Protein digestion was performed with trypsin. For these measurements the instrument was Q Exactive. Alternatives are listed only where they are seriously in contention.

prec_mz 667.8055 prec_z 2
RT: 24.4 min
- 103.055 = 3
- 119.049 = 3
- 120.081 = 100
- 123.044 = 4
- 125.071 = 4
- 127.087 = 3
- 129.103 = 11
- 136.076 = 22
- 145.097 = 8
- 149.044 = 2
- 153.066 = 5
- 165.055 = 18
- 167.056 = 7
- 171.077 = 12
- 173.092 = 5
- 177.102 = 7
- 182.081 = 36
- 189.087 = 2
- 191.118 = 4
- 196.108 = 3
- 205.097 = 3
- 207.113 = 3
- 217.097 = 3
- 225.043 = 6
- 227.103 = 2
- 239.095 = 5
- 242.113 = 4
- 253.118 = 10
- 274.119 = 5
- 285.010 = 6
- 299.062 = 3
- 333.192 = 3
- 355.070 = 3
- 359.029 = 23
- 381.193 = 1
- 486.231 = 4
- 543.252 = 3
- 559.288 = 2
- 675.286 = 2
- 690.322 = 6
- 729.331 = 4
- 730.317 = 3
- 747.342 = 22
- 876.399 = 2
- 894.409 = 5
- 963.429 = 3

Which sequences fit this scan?
KANGDGFGFSTAY
Confidence: firm

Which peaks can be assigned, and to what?
120.081: Imm-F
136.076: Imm-Y
145.097: internal TA-CO
171.077: internal ST-H2O
173.092: internal TA
177.102: internal GF-CO
182.081: y(1)
189.087: internal ST
205.097: internal GF
253.118: y(2)
486.231: b(5)
543.252: b(6)
690.322: b(7)
729.331: b(8)-H2O
730.317: b(8)-NH3
747.342: b(8)
876.399: b(9)-H2O
894.409: b(9)
963.429: b(10)-H2O